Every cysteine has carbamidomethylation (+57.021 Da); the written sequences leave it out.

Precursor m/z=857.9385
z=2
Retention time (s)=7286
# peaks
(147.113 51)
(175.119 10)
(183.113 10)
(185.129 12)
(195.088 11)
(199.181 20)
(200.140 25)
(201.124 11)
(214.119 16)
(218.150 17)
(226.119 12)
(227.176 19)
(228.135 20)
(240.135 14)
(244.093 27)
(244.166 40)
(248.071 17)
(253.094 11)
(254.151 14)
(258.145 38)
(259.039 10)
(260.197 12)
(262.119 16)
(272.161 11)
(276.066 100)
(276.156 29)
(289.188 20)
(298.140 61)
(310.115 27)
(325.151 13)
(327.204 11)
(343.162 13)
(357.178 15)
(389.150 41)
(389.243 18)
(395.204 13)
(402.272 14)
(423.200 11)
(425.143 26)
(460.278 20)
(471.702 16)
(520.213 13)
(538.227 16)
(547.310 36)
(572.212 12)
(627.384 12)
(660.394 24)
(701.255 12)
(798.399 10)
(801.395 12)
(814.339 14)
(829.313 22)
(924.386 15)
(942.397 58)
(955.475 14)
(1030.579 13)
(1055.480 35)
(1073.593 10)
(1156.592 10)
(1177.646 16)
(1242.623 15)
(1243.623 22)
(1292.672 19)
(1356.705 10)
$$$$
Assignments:
147.113 → y1
201.124 → a2
254.151 → internal-LSA-H2O
258.145 → a3
272.161 → internal-LSA
276.156 → y2
310.115 → internal-DGH
389.243 → y3
395.204 → a4
423.200 → b4
425.143 → internal-DGHD
460.278 → y4
471.702 → b8^2
520.213 → b5-H2O
538.227 → b5
547.310 → y5
660.394 → y6
801.395 → y14^2
814.339 → b7
924.386 → b8-H2O
942.397 → b8
1030.579 → y9
1055.480 → b9
1177.646 → y10
1292.672 → y11
Call: IDGHDFEQILSALEK, 99%
Formula: C76H119N19O26
Calculated mass: 1713.8574 Da
Precursor mass error: +3.0 ppm
Backbone bonds with an ion: 12 of 14
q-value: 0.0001
Order taken from the database: D2-H4

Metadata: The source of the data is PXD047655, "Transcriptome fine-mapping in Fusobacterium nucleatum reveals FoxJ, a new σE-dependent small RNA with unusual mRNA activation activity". Sampled organism(s): Fusobacterium nucleatum subsp. nucleatum ATCC 23726. Sample details: strain: ATCC 23726; material: cells; genome: NZ_CP028109.1. The digesting enzyme was trypsin. Instrument used: Orbitrap Fusion. Fragmentation used: HCD.